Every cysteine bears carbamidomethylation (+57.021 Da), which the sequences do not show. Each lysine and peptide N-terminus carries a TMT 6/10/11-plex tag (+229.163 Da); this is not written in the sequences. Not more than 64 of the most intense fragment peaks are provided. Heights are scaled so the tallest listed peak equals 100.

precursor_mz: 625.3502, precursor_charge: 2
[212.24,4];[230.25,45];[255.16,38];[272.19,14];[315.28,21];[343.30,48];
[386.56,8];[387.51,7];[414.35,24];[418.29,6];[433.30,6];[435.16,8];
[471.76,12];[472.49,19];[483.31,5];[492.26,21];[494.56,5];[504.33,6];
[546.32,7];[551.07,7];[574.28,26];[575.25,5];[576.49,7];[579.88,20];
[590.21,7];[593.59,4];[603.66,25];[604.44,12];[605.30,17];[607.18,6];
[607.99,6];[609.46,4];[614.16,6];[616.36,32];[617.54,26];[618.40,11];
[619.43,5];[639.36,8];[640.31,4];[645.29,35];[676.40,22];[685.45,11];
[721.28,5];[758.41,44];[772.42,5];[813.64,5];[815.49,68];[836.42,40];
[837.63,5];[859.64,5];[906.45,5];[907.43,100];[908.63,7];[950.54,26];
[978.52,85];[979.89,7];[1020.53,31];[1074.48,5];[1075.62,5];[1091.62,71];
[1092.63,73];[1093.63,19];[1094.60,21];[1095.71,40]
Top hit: LACAIGYPR
Confidence in the match: 0.99
Other possibilities: none found
Modified residues: only the fixed ones
Chemical formula: C53[13C]4H93N14[15N]O14S
Calculated monoisotopic mass: 1248.6852 Da
Error: +0.5 ppm
Matched intensity: 54%
Bonds covered: 8 of 8
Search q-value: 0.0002
From protein: Cathepsin B5 cysteine protease (PAPYR_2296, A0ABQ8UQ22)
Position in protein: 454-462
Protein's organism: Paratrimastix pyriformis
Stretches of unproven order: none
Peak labels: y2-NH3 at 255.16 | y2 at 272.19 | a1 at 315.28 | b1 at 343.30 | b2 at 414.35 | y3-NH3 at 418.29 | y3 at 435.16 | y4 at 492.26 | a3 at 546.32 | b3 at 574.28 | b3 isotope at 575.25 | y5 at 605.30 | precursor-H2O++ at 616.36 | b4 at 645.29 | y6 at 676.40 | b5 at 758.41 | b6 at 815.49 | y7 at 836.42 | y8 at 907.43 | y8 isotope at 908.63 | a7 at 950.54 | b7 at 978.52 | b8 at 1075.62

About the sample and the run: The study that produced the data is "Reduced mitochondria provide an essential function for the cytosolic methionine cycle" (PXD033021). Sampled organism(s): Paratrimastix pyriformis. Recorded for this sample: material: cells; tmt channels: differential centrifugation subcellular fractions (LOPIT). Digestion was done with trypsin. Acquisition details: instrument Orbitrap Fusion, fragmentation CID. MS2 resolution: low (0.5 m/z tolerance).